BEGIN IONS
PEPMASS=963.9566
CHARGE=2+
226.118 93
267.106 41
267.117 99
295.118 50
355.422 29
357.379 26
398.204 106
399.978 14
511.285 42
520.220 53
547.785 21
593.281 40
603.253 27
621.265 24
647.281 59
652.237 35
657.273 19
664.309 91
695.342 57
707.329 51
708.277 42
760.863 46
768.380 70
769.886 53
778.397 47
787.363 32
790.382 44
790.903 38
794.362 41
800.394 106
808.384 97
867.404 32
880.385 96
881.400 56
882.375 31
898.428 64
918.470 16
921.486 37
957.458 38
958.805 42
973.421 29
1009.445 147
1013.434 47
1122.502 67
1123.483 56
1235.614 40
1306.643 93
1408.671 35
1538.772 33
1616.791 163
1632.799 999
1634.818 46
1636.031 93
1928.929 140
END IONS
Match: MYPQTALLESSC(cam)ENKR
ID confidence: 99%
Mass error: +0.6 ppm
Share of listed intensity explained: 55%
Backbone bonds with an ion: 9 of 15
Precursor neutral mass: 1925.899 Da
Order not fixed by the main ion series: S10-R16
Fragment assignments:
| m/z | ion |
|---|---|
| 226.118 | internal PQ |
| 267.117 | a_2 |
| 398.204 | internal PQTA |
| 511.285 | internal PQTAL |
| 520.220 | b_4 |
| 603.253 | b_5-18 |
| 621.265 | b_5 |
| 695.342 | y_12-18^2 |
| 768.380 | y_13^2 |
| 808.384 | y_14-17^2 |
| 880.385 | y_7 |
| 898.428 | y_15^2 |
| 918.470 | b_8 |
| 1009.445 | y_8 |
| 1122.502 | y_9 |
| 1235.614 | y_10 |
| 1306.643 | y_11 |
| 1632.799 | y_14 |

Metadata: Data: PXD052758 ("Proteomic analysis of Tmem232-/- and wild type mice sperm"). Sampled organism(s): Mus musculus. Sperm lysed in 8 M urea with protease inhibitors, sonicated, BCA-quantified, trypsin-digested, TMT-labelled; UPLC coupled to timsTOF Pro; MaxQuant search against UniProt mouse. Experimental condition: material: sperm from caudal epididymis; time: 8 weeks old; multiplexed genotypes: Tmem232 knockout and wild type. The sample was digested using trypsin. What were the spectra measured on? timsTOF Pro. Fragment m/z values are singly charged equivalents where a charge could be assigned, and as recorded otherwise.